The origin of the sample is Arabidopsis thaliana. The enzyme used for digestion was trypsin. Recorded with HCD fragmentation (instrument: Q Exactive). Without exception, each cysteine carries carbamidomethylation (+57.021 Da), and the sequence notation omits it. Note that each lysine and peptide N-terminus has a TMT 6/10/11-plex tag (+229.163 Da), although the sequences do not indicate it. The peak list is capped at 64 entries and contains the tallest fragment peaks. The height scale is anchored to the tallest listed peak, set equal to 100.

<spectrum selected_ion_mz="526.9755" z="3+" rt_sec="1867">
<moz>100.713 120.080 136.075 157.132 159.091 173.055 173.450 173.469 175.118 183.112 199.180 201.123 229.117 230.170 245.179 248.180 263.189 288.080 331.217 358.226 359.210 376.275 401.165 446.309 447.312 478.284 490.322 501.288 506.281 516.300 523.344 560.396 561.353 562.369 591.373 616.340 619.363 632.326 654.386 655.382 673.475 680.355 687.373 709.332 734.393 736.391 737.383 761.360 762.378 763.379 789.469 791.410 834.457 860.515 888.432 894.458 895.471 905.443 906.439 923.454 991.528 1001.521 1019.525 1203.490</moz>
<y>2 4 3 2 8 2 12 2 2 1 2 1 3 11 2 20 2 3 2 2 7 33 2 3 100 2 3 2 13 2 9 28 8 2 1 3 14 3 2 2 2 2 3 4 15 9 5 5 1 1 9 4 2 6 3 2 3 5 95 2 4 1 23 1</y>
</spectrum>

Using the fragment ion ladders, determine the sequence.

For the precursor at m/z 526.9755 in charge state 3+, the neutral mass is 1577.905 Da.

Starting from water plus a proton (19.018), the y series reads from the C-terminus:
y1 376.275: +357.257 = K(+229.16)
y2 447.312: +71.037 = A
y3 560.396: +113.084 = L/I
y4 673.475: +113.079 = L/I
Step from the last y ion to MH+: 905.44 = an unassigned stretch

b series, read from the N-terminus, beginning at a proton (1.007):
b1 359.210: +358.203 = E with the terminal +229.16
b2 506.281: +147.071 = F
b3 619.363: +113.082 = L/I
b4 734.393: +115.030 = a gap consistent with D
b5 791.410: +57.017 = G
b6 906.439: +115.029 = D
b7 1019.525: +113.086 = L/I
MH+ minus water minus the last b ion: 541.38 = an unassigned stretch

The steps fix EFL(115.030 Da)GDLLAK, where a mass stands for residues that they leave open. L is written for L/I.

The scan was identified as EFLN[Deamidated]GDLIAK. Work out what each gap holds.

N[Deamidated] weighs 115.027, for the gap of 115.030.
Peptide mass: 1577.907 Da (calculated).

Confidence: 0.99
Identified fragments:
120.080	Imm-F
173.055	internal-N[Deamidated]G
201.123	internal-LN[Deamidated]-CO
229.117	internal-LN[Deamidated]
230.170	tag ion
288.080	internal-N[Deamidated]GD
331.217	a1+
359.210	b1+
376.275	y1+
401.165	internal-LN[Deamidated]GD
447.312	y2+
478.284	a2+
506.281	b2+
560.396	y3+
591.373	a3+
619.363	b3+
673.475	y4+
734.393	b4+
791.410	b5+
888.432	b6-H2O+
906.439	b6+
991.528	a7+
1001.521	b7-H2O+
1019.525	b7+